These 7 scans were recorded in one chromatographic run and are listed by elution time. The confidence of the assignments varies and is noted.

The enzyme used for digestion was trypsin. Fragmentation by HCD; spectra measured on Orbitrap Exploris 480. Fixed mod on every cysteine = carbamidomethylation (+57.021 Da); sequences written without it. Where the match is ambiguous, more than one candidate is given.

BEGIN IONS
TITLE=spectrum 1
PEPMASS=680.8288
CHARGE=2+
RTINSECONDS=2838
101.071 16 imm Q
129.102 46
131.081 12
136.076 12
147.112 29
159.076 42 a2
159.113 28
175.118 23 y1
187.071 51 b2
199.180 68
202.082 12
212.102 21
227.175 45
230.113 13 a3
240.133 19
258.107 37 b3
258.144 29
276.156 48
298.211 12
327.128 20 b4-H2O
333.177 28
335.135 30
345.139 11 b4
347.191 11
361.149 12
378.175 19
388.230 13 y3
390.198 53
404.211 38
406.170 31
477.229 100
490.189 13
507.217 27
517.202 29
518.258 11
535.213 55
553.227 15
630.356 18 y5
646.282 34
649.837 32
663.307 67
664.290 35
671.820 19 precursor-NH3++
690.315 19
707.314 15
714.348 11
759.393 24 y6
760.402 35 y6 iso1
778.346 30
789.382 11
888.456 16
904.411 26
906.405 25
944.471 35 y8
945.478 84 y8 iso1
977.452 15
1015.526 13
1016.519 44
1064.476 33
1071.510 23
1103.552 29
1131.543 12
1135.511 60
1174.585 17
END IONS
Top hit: GEASAGQEEINVR at M+1 99%
Backbone bonds with an ion: 8 of 12 | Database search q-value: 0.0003

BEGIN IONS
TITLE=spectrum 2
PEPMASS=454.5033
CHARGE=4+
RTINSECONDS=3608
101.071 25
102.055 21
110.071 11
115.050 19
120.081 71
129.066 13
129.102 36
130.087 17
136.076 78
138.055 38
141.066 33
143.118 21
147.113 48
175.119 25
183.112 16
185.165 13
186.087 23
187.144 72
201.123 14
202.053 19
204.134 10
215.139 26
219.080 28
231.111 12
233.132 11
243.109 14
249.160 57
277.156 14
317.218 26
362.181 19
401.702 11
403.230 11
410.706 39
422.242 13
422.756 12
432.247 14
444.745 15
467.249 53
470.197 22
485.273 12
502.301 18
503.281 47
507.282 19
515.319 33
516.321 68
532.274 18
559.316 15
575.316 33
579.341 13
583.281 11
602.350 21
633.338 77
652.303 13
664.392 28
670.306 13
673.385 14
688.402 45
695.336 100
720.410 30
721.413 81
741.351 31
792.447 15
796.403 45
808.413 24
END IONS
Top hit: no peptide assigned

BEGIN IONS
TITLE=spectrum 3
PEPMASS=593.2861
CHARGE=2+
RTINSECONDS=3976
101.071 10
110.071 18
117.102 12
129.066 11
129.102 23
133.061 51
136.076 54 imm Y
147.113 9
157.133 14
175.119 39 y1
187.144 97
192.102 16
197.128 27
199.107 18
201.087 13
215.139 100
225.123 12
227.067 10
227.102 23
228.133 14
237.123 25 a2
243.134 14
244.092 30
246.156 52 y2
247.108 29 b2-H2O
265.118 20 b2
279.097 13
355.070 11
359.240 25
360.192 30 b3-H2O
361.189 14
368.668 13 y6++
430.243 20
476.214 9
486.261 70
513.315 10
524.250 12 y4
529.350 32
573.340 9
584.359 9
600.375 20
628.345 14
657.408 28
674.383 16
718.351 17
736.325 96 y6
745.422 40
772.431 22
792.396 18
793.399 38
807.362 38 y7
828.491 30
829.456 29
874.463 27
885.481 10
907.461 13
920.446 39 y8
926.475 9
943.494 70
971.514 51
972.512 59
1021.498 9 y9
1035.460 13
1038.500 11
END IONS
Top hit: YTLAPDDYAR at M+1 99%
Backbone bonds with an ion: 7 of 9 | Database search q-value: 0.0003

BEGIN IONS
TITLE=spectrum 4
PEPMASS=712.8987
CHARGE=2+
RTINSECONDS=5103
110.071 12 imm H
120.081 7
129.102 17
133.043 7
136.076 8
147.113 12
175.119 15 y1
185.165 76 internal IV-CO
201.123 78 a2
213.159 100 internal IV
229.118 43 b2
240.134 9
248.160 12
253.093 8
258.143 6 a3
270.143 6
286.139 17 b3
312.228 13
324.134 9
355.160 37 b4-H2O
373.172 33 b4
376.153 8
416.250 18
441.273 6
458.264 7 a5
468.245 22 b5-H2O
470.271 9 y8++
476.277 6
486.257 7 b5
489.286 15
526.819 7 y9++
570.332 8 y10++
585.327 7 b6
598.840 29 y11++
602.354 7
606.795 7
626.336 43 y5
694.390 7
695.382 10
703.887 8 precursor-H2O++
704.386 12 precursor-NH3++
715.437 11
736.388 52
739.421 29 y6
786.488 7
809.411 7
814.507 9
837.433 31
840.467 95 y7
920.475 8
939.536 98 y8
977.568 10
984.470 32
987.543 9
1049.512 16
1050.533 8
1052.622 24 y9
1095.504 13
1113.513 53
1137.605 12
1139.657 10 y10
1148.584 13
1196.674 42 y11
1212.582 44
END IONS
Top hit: DIGSIVTLHNSLR 99%
Backbone bonds with an ion: 8 of 12 | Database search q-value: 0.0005 | Specificity: one end was not made by the enzyme

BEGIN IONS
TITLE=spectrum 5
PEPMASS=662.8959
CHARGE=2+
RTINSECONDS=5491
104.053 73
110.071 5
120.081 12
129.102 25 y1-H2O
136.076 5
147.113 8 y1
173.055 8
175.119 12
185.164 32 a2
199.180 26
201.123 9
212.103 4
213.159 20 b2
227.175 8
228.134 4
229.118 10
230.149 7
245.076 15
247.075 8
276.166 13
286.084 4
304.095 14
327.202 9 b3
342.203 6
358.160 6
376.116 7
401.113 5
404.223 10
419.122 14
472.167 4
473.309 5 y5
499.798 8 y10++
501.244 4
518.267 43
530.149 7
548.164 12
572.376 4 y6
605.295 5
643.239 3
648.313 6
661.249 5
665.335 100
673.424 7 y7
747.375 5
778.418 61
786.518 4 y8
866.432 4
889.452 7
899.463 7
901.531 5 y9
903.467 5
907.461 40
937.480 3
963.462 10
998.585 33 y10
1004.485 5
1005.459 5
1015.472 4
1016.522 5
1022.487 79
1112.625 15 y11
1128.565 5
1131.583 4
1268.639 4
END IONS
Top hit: VINPDLTVAAAIK 99%
Backbone bonds with an ion: 8 of 12 | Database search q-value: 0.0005 | Specificity: one end was not made by the enzyme

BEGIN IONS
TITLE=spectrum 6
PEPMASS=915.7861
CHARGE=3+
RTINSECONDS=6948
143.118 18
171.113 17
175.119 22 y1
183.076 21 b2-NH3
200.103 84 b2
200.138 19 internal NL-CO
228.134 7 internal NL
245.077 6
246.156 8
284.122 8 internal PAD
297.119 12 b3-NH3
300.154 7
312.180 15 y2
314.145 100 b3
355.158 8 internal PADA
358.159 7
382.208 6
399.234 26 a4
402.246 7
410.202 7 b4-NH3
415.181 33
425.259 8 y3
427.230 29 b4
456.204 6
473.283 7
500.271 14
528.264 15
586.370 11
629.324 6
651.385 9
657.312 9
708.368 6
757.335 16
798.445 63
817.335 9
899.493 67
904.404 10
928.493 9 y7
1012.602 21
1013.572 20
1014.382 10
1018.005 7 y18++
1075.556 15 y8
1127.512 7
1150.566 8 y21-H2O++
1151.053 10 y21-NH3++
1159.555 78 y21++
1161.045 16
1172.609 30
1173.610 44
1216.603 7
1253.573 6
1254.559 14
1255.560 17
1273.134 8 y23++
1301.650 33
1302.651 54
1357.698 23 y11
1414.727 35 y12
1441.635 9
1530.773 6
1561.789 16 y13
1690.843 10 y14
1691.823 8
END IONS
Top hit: AQNLPADATTAEFGPGQFEFNLLHR at M+1 99%
Backbone bonds with an ion: 13 of 24 | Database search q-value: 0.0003 | Protein: Glutamine synthetase like protein (RL1466, Q1MJ99)

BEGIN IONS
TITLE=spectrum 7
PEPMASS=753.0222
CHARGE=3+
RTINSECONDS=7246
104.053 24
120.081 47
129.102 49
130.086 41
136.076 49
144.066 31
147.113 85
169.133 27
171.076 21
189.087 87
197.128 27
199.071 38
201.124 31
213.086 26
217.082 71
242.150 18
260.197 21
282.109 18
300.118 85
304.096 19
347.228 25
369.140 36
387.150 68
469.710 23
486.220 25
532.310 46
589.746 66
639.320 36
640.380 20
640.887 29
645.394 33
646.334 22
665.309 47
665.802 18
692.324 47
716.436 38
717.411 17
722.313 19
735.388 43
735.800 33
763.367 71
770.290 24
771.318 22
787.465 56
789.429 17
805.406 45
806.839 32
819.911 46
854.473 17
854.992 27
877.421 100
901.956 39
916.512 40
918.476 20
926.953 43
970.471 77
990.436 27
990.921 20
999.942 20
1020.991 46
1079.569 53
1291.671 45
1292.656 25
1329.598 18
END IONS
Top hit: none found